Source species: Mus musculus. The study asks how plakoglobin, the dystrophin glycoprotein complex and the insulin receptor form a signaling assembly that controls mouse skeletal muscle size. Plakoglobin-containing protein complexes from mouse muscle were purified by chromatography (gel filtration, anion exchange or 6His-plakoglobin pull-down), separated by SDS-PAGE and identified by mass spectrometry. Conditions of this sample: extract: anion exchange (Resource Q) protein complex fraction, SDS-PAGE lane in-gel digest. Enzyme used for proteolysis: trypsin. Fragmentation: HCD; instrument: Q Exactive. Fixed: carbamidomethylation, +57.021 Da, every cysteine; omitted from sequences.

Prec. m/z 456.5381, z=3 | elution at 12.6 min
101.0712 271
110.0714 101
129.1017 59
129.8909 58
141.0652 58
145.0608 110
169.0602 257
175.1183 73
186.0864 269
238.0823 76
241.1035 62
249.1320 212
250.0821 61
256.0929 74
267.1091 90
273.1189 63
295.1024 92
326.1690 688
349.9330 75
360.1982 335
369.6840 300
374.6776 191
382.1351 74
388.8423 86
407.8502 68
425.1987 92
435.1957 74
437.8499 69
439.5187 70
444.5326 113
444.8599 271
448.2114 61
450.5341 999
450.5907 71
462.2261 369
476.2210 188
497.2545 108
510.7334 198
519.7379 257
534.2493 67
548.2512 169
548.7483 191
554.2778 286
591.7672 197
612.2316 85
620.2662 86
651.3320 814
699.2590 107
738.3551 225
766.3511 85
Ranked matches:
1) QGSGS(fo)GQSPGHGQR (confidence 80%)
Measured neutral mass: 1366.592 Da
Peak identities: a(1) (101.0712) | imm. H (110.0714) | int GS (145.0608) | b(2)-NH3 (169.0602) | y(1) (175.1183) | b(2) (186.0864) | y(4)++ (249.1320) | b(3)-NH3 (256.0929) | b(3) (273.1189) | y(6)++ (326.1690) | y(3) (360.1982) | y(7)++ (369.6840) | y(8)-NH3++ (425.1987) | parent-H2O+++ (450.5341) | y(9)++ (462.2261) | y(4) (497.2545) | y(10)-H2O++ (510.7334) | y(10)++ (519.7379) | y(11)++ (548.2512) | y(11)++ iso1 (548.7483) | y(5) (554.2778) | y(12)++ (591.7672) | b(7)-H2O (612.2316) | y(13)++ (620.2662) | y(6) (651.3320) | b(8)-H2O (699.2590) | y(7) (738.3551)